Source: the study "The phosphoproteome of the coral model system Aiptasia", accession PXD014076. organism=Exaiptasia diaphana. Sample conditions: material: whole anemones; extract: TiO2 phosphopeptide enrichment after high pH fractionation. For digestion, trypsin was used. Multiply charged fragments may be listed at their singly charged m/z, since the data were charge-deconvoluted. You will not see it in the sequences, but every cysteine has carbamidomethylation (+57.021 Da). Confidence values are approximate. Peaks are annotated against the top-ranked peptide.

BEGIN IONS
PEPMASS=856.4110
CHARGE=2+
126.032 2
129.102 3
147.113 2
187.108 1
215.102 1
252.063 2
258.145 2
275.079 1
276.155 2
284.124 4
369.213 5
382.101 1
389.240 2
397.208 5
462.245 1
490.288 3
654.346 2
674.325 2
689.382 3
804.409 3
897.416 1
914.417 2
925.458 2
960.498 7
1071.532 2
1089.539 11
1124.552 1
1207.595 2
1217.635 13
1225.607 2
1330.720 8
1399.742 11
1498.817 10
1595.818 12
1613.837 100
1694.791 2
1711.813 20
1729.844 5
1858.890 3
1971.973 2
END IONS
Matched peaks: 147.11 y1 +K, 276.16 y2 +E, 389.24 y3 +L, 490.29 y4 +T, 689.38 y6 +QA, 804.41 y7 +D, 960.50 y9 +GV, 1089.54 y10 +E, 1217.64 y11 +K, 1330.72 y12 +I, 215.10 b2 +DV, 382.10 b3 +S[+79.9663], 129.10 y1-18, 258.15 y2-18, 1071.53 y10-18, 1399.74 y13-98, 1498.82 y14-98, 284.12 b3-98, 397.21 b4-98, 654.35 b6-98, 925.46 b9-98, 1124.55 b11-98, 1225.61 b12-98, 187.11 a2, 1711.81 precursor
Top candidate: DVS[+79.9663]IKEGVDQATLEK
Match confidence: 99%
Bond coverage: 11 of 14; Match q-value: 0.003; Precursor neutral mass: 1710.807 Da; Cleavage: one end was not made by the enzyme; Order not shown by the fragments: D1-V2, G7-V8, Q10-A11